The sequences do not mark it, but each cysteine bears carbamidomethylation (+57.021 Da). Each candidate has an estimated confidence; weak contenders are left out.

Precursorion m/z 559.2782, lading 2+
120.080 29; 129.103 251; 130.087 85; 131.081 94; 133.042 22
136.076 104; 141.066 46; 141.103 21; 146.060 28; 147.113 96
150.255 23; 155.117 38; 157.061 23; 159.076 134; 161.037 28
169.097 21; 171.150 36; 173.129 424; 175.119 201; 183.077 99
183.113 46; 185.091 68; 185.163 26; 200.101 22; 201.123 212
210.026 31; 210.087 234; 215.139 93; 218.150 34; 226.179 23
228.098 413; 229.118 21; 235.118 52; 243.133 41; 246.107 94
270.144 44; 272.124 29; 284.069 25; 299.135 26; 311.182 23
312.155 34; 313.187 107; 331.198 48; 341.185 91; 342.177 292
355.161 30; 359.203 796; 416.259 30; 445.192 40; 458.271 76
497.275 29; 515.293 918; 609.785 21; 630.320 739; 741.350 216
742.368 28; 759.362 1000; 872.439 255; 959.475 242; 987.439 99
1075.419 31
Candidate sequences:
1. ASSLES(fo)GVPSR: 0.90
Modifications: formylation on S6
Formula: C45H76N14O19
Calculated monoisotopic mass: 1116.5411 Da
Explained intensity: 78%
Bonds covered: 7 of 10
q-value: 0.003
Observed mass: 1116.542 Da
Fragment matches: b8 759.362, y5 515.293, y3 359.203, y6 630.320, int SL-CO 173.129, b3-H2O 228.098, y3-NH3 342.177, y8 872.439, y9 959.475, b8-H2O 741.350, int SL 201.123, y1 175.119, b2 159.076, a2 131.081, b3 246.107, int LE-CO 215.139, b4-H2O 341.185, y4 458.271, int PS 185.091, b2-H2O 141.066, int SL-H2O 183.113, int LE 243.133, int SLES(fo) 445.192, int S(fo)GV 272.124, y5-H2O 497.275

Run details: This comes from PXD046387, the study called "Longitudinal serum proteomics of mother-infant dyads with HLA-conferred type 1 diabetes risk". Sample organism: Homo sapiens. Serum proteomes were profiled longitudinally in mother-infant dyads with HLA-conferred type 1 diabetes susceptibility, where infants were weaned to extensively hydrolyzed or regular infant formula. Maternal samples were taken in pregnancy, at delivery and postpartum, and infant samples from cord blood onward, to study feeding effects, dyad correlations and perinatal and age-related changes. Sample details: material: serum; clinical group: HLA-conferred type 1 diabetes risk. The protease here was trypsin. Instrument = Q Exactive HF; fragmentation = HCD.